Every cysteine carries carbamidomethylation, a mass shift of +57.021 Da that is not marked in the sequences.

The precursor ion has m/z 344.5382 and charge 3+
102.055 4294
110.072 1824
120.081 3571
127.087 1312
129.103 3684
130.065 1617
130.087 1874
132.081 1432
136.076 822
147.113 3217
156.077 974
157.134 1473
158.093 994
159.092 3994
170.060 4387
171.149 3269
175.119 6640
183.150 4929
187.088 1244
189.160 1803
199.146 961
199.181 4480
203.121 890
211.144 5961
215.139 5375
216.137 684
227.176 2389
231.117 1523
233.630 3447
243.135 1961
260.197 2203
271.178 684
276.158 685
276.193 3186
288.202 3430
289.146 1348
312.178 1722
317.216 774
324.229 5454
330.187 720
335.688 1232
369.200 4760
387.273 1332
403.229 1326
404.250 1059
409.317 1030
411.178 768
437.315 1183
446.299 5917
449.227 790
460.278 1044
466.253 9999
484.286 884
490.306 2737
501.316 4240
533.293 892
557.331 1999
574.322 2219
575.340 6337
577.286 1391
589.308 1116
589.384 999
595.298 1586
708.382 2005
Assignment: PLLLEPGHR
Probability: 0.99
Modifications: none; Molecular formula: C47H78N14O12; Calculated monoisotopic mass: 1030.5924 Da; Precursor error: +0.4 ppm; Backbone bonds with an ion: 7 of 8; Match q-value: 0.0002; Order not fixed by the main ion series: P1-L2
Peak annotations:
y1	175.119
y2	312.178
y3	369.200
y4	466.253
y4(2+)	233.630
y5	595.298
y6	708.382
b2	211.144
b3	324.229
b4	437.315
y1-NH3	158.093
y4-NH3	449.227
y5-H2O	577.286
y5-H2O(2+)	289.146
a2	183.150
a4	409.317
imm. E	102.055
imm. H	110.072

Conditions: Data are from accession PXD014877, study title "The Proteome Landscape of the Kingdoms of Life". Conditions of this sample: organism: Gallus gallus; fraction: high-pH fraction 7. Protease used: trypsin. Mass spectrometer: Q Exactive. Fragmentation method: HCD.